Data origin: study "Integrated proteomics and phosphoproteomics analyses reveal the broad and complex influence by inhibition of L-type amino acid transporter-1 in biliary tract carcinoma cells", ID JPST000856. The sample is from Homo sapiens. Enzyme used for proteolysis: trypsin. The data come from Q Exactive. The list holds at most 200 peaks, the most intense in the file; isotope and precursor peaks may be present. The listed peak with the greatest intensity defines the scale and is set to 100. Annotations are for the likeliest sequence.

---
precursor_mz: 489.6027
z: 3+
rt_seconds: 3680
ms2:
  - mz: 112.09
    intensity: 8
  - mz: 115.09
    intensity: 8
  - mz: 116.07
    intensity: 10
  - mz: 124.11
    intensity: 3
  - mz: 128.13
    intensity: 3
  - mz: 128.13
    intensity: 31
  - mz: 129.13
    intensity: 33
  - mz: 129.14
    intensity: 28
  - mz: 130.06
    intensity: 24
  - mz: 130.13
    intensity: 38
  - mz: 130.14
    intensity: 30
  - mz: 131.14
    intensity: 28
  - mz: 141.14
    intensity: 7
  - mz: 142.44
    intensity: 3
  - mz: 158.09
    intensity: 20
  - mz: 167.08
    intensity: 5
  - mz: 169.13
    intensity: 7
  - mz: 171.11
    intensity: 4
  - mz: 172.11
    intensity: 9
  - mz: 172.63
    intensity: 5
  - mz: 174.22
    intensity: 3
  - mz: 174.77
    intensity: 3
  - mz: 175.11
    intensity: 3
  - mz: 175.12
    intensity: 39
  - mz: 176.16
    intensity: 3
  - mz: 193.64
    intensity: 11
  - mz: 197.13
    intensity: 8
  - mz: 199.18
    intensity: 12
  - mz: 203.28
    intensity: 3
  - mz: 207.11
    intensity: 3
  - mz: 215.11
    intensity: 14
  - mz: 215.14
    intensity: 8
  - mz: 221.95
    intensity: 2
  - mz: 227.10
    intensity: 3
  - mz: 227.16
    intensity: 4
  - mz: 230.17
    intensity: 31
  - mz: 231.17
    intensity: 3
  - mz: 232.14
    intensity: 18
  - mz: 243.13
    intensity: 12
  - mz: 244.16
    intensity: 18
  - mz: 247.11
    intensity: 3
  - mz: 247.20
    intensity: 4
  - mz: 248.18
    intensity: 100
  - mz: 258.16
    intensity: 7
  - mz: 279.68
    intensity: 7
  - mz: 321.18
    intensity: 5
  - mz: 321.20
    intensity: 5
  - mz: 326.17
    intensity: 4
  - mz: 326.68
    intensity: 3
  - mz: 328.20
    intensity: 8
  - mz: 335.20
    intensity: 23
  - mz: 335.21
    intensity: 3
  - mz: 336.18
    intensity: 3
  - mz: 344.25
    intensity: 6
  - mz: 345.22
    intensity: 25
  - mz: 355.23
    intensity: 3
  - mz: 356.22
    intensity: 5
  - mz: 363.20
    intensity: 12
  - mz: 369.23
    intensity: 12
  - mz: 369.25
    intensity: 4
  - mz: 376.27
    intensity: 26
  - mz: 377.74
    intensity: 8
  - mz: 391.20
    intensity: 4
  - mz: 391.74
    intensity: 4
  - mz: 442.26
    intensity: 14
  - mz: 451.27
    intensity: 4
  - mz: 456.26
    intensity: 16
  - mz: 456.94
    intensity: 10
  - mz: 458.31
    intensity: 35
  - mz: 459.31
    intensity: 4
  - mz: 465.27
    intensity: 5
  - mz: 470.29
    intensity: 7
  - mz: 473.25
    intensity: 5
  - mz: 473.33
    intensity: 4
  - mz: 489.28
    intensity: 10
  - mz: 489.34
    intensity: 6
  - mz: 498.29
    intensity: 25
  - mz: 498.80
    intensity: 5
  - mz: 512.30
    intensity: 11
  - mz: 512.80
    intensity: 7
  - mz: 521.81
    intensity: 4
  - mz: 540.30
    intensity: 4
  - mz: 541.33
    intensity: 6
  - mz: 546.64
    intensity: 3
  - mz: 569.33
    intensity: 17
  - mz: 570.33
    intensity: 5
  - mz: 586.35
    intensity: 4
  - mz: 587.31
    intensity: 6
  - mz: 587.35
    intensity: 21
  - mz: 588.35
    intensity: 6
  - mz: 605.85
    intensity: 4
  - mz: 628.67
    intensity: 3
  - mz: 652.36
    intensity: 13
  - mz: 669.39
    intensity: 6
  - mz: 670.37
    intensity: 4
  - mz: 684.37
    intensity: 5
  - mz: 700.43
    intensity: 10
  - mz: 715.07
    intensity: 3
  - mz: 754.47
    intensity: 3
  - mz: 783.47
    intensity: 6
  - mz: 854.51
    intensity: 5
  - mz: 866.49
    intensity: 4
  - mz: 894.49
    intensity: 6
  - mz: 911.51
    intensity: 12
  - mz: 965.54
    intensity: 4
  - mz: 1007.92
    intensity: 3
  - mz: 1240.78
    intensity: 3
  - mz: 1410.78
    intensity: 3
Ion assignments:
* 175.12 = y1
* 232.14 = y2
* 345.22 = y3
* 458.31 = y4
* 587.35 = y5
* 700.43 = y6
* 193.64 = b1^2
* 258.16 = b2^2
* 586.35 = b3
* 158.09 = y1-NH3
* 215.11 = y2-NH3
* 328.20 = y3-NH3
* 783.47 = y7-H3PO4
* 854.51 = y8-H3PO4
* 498.29 = b2-NH3
* 569.33 = b3-NH3
* 669.39 = b4-H3PO4
* 335.20 = b4-H3PO4^2
* 391.74 = b5-H3PO4^2
* 911.51 = b6-H3PO4
* 456.26 = b6-H3PO4^2
* 456.94 = precursor-H3PO4^3
* 356.22 = internal-LEL
* 112.09 = R-NH3 immonium
* 230.17 = intact tag
* 128.13 = reporter
* 128.13 = reporter
* 129.13 = reporter
* 129.14 = reporter
* 130.13 = reporter
* 130.14 = reporter
* 131.14 = reporter
* 231.17 = intact tag 13C
* 459.31 = y4 13C
* 570.33 = b3-NH3 13C
* 588.35 = y5 13C
Suggested sequence: [+229.1629]-REAT[+79.9663]LELLGR (99%)
PTMs: a TMT 6/10/11-plex tag on the N-terminus and phosphorylation on T4
Calculated monoisotopic mass: 1465.7857 Da
Explained intensity: 52%
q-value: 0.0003
Source protein: Tumor necrosis factor receptor superfamily member 1A (TNFRSF1A, P19438)
Location: 414-423
Measured neutral mass: 1465.786 Da
Residues whose order the peaks leave open: none